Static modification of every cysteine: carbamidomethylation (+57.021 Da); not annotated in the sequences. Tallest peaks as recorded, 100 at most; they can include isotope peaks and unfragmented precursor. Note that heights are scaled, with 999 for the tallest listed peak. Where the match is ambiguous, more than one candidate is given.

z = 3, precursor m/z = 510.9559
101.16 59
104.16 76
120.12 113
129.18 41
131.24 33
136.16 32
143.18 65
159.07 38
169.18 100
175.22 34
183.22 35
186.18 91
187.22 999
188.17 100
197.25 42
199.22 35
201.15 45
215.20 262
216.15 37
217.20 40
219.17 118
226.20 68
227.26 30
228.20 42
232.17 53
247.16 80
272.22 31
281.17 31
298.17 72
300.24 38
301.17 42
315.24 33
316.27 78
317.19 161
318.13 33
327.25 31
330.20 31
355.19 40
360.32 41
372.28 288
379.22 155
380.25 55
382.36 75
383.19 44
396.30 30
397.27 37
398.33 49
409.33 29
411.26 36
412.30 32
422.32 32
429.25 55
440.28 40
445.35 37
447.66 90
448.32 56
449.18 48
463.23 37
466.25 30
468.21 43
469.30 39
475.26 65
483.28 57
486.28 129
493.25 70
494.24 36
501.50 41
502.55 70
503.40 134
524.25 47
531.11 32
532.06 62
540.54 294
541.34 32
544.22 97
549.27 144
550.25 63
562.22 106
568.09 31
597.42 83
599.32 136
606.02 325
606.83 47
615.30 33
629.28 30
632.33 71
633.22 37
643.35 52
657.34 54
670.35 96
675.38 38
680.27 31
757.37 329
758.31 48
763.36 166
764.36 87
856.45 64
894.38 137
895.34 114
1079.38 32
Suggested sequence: FVIDSIVSAINPQK, almost certain, 99%
Modifications: none
Formula: C70H115N17O21
Monoisotopic mass: 1529.8453 Da
Error: +0.3 ppm
Bonds covered: 9 of 13
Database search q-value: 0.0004
Observed mass: 1529.846 Da
Order taken from the database: F1-V2, I3-D4, P12-K14
Fragment matches: 372.28 -> y(3); 486.28 -> y(4); 599.32 -> y(5); 670.35 -> y(6); 757.37 -> y(7); 379.22 -> y(7)++; 856.45 -> y(8); 247.16 -> b(2); 475.26 -> b(4); 562.22 -> b(5); 675.38 -> b(6); 355.19 -> y(3)-NH3; 468.21 -> y(4)-H2O; 544.22 -> b(5)-H2O; 657.34 -> b(6)-H2O; 219.17 -> a(2); 120.12 -> imm(F); 758.31 -> y(7) iso1

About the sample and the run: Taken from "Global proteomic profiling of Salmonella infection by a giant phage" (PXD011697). Sampled organism(s): Salmonella phage SPN3US. Conditions of this sample: material: cells; medium: M9CA medium with glucose. Cleavage enzyme: trypsin. MS/MS acquired on Orbitrap Fusion Lumos. Fragments were measured at unit resolution, so match them within 0.5 m/z.